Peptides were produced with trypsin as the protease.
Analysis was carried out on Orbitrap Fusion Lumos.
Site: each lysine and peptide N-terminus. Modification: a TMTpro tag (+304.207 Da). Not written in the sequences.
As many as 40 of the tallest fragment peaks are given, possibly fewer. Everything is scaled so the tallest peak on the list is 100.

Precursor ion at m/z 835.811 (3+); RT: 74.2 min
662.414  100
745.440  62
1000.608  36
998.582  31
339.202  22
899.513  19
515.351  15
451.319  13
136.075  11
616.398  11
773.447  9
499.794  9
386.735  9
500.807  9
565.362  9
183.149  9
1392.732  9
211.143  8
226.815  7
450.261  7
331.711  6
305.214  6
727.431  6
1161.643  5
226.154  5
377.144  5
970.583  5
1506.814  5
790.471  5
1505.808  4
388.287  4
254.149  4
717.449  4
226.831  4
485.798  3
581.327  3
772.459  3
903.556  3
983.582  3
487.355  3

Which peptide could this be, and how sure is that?
PITEPGVYSSGIPLQPNK
Conf.: very high, 99%
Other possibilities: nothing close

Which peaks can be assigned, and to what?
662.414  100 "y3"
745.440  62 "b4"
1000.608  36 "y6"
998.582  31 "b7"
339.202  22 "internal PLQ"
899.513  19 "b6"
515.351  15 "b2"
451.319  13 "y1"
136.075  11 "Imm-Y"
616.398  11 "b3"
773.447  9 "y4-NH3"
499.794  9 "none"
386.735  9 "none"
500.807  9 "y6++"
565.362  9 "y2"
183.149  9 "internal IP-CO"
1392.732  9 "b11"
211.143  8 "internal IP"
226.815  7 "none"
450.261  7 "none"
331.711  6 "y3++"
305.214  6 "cleaved tag"
727.431  6 "b4-H2O"
1161.643  5 "b8"
226.154  5 "none"
377.144  5 "none"
970.583  5 "a7"
1506.814  5 "b12 M+1"
790.471  5 "y4"
1505.808  4 "b12"
388.287  4 "none"
254.149  4 "internal PGV"
717.449  4 "a4"
226.831  4 "none"
485.798  3 "none"
581.327  3 "none"
772.459  3 "y4-H2O"
903.556  3 "y5"
983.582  3 "y6-NH3"
487.355  3 "a2"

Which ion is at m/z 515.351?
m/z 515.351 = b2; the first 2 residues (PI), charge 1+.

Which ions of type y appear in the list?
y1, y2, y3, y4, y5 and y6.

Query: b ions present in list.
b2, b3, b4, b6, b7, b8, b11 and b12.

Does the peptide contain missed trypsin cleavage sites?
The peptide contains none.